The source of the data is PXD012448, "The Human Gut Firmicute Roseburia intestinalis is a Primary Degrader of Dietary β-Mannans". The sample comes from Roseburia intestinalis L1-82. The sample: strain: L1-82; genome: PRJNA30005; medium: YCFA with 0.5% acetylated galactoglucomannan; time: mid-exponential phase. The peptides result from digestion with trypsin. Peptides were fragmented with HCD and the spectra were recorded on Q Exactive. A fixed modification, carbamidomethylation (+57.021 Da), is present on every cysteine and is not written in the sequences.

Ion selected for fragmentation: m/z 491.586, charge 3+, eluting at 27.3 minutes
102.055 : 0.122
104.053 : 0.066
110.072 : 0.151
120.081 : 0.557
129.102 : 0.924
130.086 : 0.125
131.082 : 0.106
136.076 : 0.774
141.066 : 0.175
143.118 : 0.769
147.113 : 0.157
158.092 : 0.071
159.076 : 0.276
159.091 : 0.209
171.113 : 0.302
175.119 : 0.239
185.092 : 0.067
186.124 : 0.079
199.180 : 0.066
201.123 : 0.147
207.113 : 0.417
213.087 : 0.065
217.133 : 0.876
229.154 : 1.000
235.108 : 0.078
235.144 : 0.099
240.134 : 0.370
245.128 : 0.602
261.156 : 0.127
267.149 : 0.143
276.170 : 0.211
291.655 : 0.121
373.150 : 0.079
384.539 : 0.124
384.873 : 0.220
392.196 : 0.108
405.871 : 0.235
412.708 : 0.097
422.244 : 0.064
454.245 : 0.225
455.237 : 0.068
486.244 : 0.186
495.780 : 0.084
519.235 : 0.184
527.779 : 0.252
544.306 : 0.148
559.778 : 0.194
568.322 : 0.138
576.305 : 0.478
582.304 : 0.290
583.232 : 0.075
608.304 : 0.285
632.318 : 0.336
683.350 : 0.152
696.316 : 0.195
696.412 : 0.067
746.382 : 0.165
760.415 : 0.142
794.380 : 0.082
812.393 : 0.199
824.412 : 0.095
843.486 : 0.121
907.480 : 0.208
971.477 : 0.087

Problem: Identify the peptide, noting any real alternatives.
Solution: ASVPFFKLM(ox)NM(ox)R (almost certain, 99%)

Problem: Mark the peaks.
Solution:
104.053	immonium M
120.081	immonium F
131.082	a2
141.066	b2-18
158.092	y1-17
159.076	b2
175.119	y1
240.134	b3-18
392.196	internal-PFF
405.871	y9^3
412.708	y6^2
454.245	y7-64^2
486.244	y7^2
519.235	y4-64
527.779	y8-64^2
559.778	y8^2
576.305	b10^2
583.232	y4
608.304	y9^2
632.318	y5-64
696.316	y5
760.415	y6-64
824.412	y6
907.480	y7-64
971.477	y7